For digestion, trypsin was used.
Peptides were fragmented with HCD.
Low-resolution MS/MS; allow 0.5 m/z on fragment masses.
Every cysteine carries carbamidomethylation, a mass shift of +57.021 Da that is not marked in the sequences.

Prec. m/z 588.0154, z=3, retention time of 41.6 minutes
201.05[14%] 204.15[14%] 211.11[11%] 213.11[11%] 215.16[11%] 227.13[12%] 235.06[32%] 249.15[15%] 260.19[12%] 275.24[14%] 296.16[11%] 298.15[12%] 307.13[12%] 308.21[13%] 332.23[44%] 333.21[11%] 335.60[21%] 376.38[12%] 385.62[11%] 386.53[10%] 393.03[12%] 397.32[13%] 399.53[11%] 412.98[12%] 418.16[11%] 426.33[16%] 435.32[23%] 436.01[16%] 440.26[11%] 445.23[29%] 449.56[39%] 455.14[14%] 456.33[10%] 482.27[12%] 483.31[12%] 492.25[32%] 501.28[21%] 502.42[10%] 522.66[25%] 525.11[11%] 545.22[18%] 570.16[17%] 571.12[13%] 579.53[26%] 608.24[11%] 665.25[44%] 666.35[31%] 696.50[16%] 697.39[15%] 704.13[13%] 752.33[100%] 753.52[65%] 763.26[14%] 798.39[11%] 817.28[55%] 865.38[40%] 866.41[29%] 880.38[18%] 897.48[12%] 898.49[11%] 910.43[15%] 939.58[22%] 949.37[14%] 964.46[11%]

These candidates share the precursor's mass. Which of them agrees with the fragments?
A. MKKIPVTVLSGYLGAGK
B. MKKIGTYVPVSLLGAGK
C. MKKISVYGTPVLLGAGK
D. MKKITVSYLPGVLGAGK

A

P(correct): 99%
Annotation: 204.15 y2+, 260.19 b2+, 275.24 y3+, 332.23 y4+, 445.23 y5+, 449.56 b8++, 501.28 b4+, 608.24 y6+, 665.25 y7+, 752.33 y8+, 798.39 b7+, 865.38 y9+, 897.48 b8+, 964.46 y10+